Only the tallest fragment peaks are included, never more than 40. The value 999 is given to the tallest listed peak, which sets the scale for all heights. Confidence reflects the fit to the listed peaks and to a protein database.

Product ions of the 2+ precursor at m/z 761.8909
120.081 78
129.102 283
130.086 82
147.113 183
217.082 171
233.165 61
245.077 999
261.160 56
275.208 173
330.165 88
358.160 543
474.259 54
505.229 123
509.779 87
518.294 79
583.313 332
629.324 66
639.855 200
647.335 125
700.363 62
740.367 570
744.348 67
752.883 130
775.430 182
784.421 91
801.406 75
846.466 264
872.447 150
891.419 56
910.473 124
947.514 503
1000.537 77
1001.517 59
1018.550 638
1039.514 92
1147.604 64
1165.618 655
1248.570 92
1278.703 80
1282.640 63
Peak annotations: 147.11 (y1 +K), 275.21 (y2 +K), 518.29 (y4 +NE), 647.34 (y5 +E), 775.43 (y6 +K), 846.47 (y7 +A), 947.51 (y8 +T), 474.26 (y8^2+), 1018.55 (y9 +A), 509.78 (y9^2+), 1165.62 (y10 +F), 583.31 (y10^2+), 1278.70 (y11 +I), 639.86 (y11^2+), 245.08 (b2 +DE), 358.16 (b3 +I), 505.23 (b4 +F), 1248.57 (b11), 129.10 (y1-H2O), 130.09 (y1-NH3), 629.32 (y5-H2O), 1000.54 (y9-H2O), 1001.52 (y9-NH3), 1147.60 (y10-H2O), 217.08 (a2), 330.17 (a3), 752.88 (prec-H2O^2+), 233.17 (int IF-CO), 261.16 (int IF), 120.08 (F immonium)
Ranking:
1) DEIFATAKENEKK (prob. 0.99)
Modifications: none | Chemical formula: C66H107N17O24 | Calculated monoisotopic mass: 1521.7675 Da | Precursor mass error: -0.2 ppm | Matched intensity: 83% | Bonds covered: 10 of 12 | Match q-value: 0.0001 | Protein match: Myosin-11 (MYH11, P35749) | Position in protein: 1669-1681 | Species: Homo sapiens | Neutral mass: 1521.767 Da

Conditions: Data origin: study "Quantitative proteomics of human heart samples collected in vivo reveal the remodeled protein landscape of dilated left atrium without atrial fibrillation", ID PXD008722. The sample was sourced from Homo sapiens. Sample conditions: material: right atrium biopsy; clinical group: mitral valve regurgitation; fraction: 12. Proteolytic enzyme: trypsin. For these measurements the instrument was Q Exactive and fragmentation was done by HCD.